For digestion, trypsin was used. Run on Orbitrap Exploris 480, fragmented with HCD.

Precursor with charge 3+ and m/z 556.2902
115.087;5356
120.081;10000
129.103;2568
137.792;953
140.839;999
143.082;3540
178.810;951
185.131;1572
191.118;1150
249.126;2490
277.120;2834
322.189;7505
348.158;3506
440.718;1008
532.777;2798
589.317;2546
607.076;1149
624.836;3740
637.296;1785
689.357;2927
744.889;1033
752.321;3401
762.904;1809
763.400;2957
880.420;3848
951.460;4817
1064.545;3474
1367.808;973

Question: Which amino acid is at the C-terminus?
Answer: That is arginine (R).

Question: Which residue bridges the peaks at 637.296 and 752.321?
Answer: Subtraction gives 115.025, which matches the residue mass of aspartate (D) (115.027).

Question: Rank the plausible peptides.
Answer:
1) AAFEAILAKDAEDFR (confidence 99%)

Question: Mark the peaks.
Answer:
imm(F): 120.08
y2: 322.19
a2: 115.09
y8: 951.46
y7: 880.42
y11 2+: 624.84
b2: 143.08
int(AFE): 348.16
y9: 1064.55
y6: 752.32
y12 2+: 689.36
int(FE): 277.12
y9 2+: 532.78
y10 2+: 589.32
int(FE-CO): 249.13
y5: 637.30
int(AI): 185.13
y7 2+: 440.72

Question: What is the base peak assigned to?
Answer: The peak at m/z 120.081 is imm(F): the immonium ion of phenylalanine.

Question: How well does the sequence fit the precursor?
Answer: With a calculated m/z of 556.2860, the error comes to +7.5 ppm.

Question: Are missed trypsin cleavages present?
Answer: n = 1; after K9.